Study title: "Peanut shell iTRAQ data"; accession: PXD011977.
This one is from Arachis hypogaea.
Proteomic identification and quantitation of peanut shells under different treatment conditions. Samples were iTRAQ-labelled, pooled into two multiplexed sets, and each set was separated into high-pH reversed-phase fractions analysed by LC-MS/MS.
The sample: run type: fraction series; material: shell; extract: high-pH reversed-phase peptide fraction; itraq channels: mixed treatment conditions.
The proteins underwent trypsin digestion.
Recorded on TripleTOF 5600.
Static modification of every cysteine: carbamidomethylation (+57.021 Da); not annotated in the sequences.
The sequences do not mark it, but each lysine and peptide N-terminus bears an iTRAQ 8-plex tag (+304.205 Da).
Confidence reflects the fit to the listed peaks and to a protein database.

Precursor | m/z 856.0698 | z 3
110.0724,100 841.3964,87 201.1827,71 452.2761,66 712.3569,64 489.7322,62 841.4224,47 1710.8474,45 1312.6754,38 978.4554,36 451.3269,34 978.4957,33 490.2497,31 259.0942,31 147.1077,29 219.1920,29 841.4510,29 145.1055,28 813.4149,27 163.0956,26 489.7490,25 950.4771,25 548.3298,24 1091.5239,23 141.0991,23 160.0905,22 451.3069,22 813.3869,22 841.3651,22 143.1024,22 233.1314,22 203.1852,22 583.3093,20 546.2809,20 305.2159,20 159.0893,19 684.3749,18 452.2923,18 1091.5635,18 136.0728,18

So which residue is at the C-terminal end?
The residue is lysine (K).

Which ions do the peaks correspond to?
110.07 [imm(H)]; 841.40 [b4]; 452.28 [b1]; 712.36 [b3]; 489.73 [b5++]; 1312.68 [y8]; 978.46 [b5]; 451.33 [y1]; 259.09 [EE internal]; 841.45 [y4]; 813.41 [a4]; 548.33 [y2-NH3]; 583.31 [b2]; 546.28 [b6++]; 684.37 [a3]; 1091.56 [b6]; 136.07 [imm(Y)]

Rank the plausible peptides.
#1 FMEEHIYPMENEFNK (confidence 99%)

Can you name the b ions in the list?
b1, b2, b3, b4, b5 and b6.